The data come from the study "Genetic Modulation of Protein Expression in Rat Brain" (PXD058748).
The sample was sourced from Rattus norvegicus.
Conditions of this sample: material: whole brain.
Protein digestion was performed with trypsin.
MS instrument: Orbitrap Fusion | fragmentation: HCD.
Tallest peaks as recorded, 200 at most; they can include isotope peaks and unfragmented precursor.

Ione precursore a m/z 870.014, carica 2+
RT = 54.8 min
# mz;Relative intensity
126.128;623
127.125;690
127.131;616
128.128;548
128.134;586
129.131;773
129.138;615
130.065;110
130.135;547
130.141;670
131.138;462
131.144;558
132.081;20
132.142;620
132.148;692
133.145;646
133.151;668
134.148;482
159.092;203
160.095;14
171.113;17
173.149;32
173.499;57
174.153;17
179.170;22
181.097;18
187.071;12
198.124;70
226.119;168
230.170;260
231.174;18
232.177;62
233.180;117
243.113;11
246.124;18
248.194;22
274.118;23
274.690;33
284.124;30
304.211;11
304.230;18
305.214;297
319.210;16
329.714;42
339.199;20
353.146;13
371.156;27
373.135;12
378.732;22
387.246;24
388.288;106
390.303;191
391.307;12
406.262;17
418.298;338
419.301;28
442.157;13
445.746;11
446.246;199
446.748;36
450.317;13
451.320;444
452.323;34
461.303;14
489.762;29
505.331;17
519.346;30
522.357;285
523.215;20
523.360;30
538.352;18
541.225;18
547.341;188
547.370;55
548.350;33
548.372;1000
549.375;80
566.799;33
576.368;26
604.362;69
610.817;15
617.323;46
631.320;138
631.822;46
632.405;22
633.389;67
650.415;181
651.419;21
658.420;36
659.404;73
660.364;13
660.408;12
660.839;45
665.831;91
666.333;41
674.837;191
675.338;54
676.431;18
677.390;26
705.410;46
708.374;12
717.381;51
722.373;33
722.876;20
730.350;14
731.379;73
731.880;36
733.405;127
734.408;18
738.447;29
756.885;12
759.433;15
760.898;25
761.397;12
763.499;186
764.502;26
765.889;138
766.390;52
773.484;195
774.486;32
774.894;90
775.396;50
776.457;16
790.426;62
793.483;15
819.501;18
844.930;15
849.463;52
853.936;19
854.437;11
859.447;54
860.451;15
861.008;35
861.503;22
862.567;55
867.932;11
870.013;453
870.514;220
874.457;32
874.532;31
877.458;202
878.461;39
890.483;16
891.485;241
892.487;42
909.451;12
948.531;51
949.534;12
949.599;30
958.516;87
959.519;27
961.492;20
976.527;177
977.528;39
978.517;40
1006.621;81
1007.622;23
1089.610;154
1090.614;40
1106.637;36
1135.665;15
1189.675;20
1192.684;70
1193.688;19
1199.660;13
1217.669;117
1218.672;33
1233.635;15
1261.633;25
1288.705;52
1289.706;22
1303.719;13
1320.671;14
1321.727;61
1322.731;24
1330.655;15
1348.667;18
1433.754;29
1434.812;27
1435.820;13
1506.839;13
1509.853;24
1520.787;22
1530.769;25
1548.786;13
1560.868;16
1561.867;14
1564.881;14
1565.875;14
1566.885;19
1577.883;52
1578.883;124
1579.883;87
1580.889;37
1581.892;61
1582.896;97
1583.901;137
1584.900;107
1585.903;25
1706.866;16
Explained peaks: 126.13 tag reporter; 127.13 tag reporter; 127.13 tag reporter; 128.13 tag reporter; 128.13 tag reporter; 129.13 tag reporter; 129.14 tag reporter; 130.14 tag reporter; 130.14 tag reporter; 131.14 tag reporter; 131.14 tag reporter; 132.14 tag reporter; 132.15 tag reporter; 133.15 tag reporter; 133.15 tag reporter; 134.15 tag reporter; 305.21 whole tag; 373.14 int EGEG; 390.30 a1; 391.31 a1 13C; 418.30 b1; 419.30 b1 13C; 451.32 y1; 452.32 y1 13C; 505.33 y2-NH3; 519.35 a2; 522.36 y2; 523.36 y2 13C; 547.34 b2; 576.37 a3; 604.36 b3; 632.41 y3-H2O; 633.39 y3-NH3; 650.42 y3; 651.42 y3 13C; 705.41 a4; 733.41 b4; 734.41 b4 13C; 763.50 y4; 764.50 y4 13C; 790.43 b5; 849.46 a6; 859.45 b6-H2O; 860.45 b6-H2O 13C; 861.01 parent-H2O++; 861.50 parent-H2O++ 13C; 862.57 y5; 870.01 parent++; 870.51 parent++ 13C; 877.46 b6; 878.46 b6 13C; 948.53 a7; 949.53 a7 13C; 949.60 y6; 958.52 b7-H2O; 959.52 b7-H2O 13C; 976.53 b7; 977.53 b7 13C; 1006.62 y7; 1007.62 y7 13C; 1089.61 b8; 1090.61 b8 13C; 1135.67 y8; 1189.68 a9; 1192.68 y9; 1193.69 y9 13C; 1199.66 b9-H2O; 1217.67 b9; 1218.67 b9 13C; 1288.71 b10; 1289.71 b10 13C; 1303.72 y10-H2O; 1321.73 y10; 1322.73 y10 13C
Sequences that fit:
* (+304.21)-IEGEGSVLQAK(+304.21) (0.99)
Matched intensity: 69%; Backbone bonds with an ion: 10 of 10; Organism: Rattus norvegicus; Order taken from the database: none
Probably co-isolated: (+304.21)-RSEVDSPGESLSWTPQPK(+304.21) [z=3] - 548.35 b2; 548.37 y2; 676.43 y3; 677.39 b3; 773.48 y4; 776.46 b4; 874.53 y5; 891.49 b5; 978.52 b6; 1261.63 b9; 1348.67 b10; 1548.79 b12